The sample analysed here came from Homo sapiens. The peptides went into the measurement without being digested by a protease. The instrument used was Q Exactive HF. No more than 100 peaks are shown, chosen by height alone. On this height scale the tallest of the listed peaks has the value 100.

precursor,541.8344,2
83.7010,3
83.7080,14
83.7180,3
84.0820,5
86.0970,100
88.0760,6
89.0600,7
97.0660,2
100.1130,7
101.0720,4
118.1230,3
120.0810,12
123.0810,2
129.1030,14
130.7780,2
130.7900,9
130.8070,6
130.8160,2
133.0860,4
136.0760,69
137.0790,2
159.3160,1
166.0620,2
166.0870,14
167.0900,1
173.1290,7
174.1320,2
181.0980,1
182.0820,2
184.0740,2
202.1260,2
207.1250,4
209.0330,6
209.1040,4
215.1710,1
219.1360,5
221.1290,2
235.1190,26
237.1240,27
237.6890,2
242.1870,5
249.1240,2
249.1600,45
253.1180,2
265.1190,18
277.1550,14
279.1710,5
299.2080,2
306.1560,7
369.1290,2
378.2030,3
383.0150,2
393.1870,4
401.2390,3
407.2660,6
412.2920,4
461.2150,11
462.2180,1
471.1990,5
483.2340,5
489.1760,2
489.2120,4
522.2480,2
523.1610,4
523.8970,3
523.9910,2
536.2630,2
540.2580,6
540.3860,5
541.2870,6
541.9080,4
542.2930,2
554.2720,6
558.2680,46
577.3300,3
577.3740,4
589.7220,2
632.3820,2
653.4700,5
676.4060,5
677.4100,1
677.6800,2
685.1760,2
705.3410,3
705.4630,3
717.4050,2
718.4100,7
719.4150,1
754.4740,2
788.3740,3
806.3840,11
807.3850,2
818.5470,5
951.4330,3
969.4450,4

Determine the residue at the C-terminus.
F (phenylalanine).

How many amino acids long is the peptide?
It contains 9 residues.

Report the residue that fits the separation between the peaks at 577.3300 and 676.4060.
Difference 99.0760, in line with valine (V) (residue mass 99.0684).

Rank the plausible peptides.
TYLKAVKLF, 0.99

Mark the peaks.
84.0820 -> immonium K-NH3, 86.0970 -> immonium L/I, 120.0810 -> immonium F, 136.0760 -> immonium Y, 137.0790 -> immonium Y 13C, 166.0870 -> y1, 167.0900 -> y1 13C, 237.1240 -> a2, 242.1870 -> int. LK, 249.1600 -> int. YL-CO, 265.1190 -> b2, 277.1550 -> int. YL, 279.1710 -> y2, 299.2080 -> int. KAV, 378.2030 -> b3, 407.2660 -> y3, 412.2920 -> int. LKAV, 577.3300 -> b5, 577.3740 -> y5, 676.4060 -> b6, 677.4100 -> b6 13C, 705.4630 -> y6, 818.5470 -> y7